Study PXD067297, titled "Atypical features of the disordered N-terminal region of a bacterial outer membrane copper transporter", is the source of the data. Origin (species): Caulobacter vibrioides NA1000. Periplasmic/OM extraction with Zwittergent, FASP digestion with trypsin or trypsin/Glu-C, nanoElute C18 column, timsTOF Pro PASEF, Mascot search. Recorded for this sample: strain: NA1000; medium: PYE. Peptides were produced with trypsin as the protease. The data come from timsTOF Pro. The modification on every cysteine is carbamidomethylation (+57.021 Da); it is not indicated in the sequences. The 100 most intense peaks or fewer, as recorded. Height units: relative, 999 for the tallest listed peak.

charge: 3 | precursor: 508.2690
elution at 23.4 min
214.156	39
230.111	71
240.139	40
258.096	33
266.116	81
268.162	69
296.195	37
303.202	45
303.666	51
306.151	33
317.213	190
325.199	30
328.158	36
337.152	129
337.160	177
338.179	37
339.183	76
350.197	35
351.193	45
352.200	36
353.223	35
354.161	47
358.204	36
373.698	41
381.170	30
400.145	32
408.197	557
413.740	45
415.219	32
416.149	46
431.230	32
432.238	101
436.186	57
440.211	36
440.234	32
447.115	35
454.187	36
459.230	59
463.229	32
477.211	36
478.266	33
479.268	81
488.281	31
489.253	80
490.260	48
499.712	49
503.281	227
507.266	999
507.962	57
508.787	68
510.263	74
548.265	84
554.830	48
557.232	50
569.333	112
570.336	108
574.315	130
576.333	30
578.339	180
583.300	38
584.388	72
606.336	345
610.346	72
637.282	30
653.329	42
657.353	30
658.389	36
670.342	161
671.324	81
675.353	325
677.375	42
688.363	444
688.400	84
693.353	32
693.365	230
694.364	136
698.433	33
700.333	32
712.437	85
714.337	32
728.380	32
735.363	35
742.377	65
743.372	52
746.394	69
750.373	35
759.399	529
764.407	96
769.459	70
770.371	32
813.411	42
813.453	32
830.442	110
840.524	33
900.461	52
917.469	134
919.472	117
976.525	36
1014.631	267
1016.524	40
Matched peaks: 408.197 = b_4, 759.399 = y_8, 688.363 = y_7, 606.336 = b_6, 675.353 = b_7-H2O, 693.365 = b_7, 503.281 = y_5, 317.213 = y_3, 578.339 = a_6, 337.160 = b_3, 670.342 = y_7-H2O, 694.364 = b_7 13C, 917.469 = y_10, 574.315 = y_6, 830.442 = y_9, 432.238 = y_4, 764.407 = b_8, 671.324 = y_7-NH3, 489.253 = b_5-H2O, 230.111 = internal-SAA, 746.394 = b_8-H2O, 742.377 = y_8-NH3, 459.230 = y_10(2+), 303.666 = b_6(2+), 490.260 = b_5-H2O 13C, 813.411 = y_9-NH3, 373.698 = b_8-H2O(2+), 1016.524 = y_11, 338.179 = b_7-H2O(2+), 328.158 = internal-AANA, 415.219 = y_4-NH3
Best candidate: HQAAVVSAANAADLGK (very high, 99%)
Formula: C64H107N21O22
Share of listed intensity explained: 51%
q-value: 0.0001
Observed mass: 1521.785 Da